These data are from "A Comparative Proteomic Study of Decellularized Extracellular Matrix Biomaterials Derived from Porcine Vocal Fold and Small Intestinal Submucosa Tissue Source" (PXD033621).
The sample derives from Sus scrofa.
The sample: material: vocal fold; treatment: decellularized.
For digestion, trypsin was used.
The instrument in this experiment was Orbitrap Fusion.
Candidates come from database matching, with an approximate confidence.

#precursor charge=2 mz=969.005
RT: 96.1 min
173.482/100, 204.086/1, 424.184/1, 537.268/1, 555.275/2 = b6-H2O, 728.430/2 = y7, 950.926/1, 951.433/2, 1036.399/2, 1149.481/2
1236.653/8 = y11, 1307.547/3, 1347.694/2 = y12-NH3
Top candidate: DAATTLQPYFTPNGLVTK
Confidence: tentative
Neutral mass: 1935.995 Da